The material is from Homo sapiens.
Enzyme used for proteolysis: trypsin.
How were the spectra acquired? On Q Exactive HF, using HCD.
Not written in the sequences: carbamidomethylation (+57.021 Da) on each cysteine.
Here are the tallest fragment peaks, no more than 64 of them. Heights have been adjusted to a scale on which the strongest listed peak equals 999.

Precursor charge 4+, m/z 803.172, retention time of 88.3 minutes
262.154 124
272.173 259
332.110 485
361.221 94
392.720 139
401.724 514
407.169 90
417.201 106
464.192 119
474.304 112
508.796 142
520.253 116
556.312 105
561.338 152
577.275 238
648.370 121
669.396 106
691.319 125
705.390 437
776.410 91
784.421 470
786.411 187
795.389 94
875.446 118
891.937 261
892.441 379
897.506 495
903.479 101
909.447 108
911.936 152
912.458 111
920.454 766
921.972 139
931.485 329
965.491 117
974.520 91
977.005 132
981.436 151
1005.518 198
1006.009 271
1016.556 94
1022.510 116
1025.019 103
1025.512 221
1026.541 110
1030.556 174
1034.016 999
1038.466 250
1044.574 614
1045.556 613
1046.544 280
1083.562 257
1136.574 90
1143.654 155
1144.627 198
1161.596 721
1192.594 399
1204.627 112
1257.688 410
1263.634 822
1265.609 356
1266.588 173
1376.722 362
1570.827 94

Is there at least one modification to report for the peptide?
None.

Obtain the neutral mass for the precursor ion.
The calculation (m/z − 1.00728) × 4 returns 3208.659 Da.

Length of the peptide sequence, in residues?
It has 32 residues.

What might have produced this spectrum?
IKEAGGIDLFVGGIGPDGHIAFNEPGSSLVSR (0.99)

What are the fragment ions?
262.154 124 y2
272.173 259 n/a
332.110 485 n/a
361.221 94 y3
392.720 139 b8^2
401.724 514 y8^2
407.169 90 int(PDGH)
417.201 106 n/a
464.192 119 n/a
474.304 112 y4
508.796 142 n/a
520.253 116 int(PDGHI)
556.312 105 b6
561.338 152 y5
577.275 238 n/a
648.370 121 y6
669.396 106 b7
691.319 125 n/a
705.390 437 y7
776.410 91 n/a
784.421 470 b8
786.411 187 n/a
795.389 94 n/a
875.446 118 n/a
891.937 261 y17^2
892.441 379 y17^2 13C
897.506 495 b9
903.479 101 n/a
909.447 108 n/a
911.936 152 y18-NH3^2
912.458 111 n/a
920.454 766 y18^2
921.972 139 n/a
931.485 329 y9
965.491 117 n/a
974.520 91 n/a
977.005 132 y19^2
981.436 151 n/a
1005.518 198 y20^2
1006.009 271 n/a
1016.556 94 n/a
1022.510 116 n/a
1025.019 103 y21-H2O^2
1025.512 221 y21-NH3^2
1026.541 110 n/a
1030.556 174 n/a
1034.016 999 y21^2
1038.466 250 n/a
1044.574 614 b10
1045.556 613 n/a
1046.544 280 n/a
1083.562 257 y22^2
1136.574 90 n/a
1143.654 155 b11
1144.627 198 n/a
1161.596 721 n/a
1192.594 399 y11
1204.627 112 b24^2
1257.688 410 b13
1263.634 822 y12
1265.609 356 n/a
1266.588 173 n/a
1376.722 362 y13
1570.827 94 y15

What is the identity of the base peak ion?
m/z 1034.016 is y21^2: the last 21 residues (GGIGPDGHIAFNEPGSSLVSR), charge 2+.

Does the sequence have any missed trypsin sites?
The count is 1, after K2.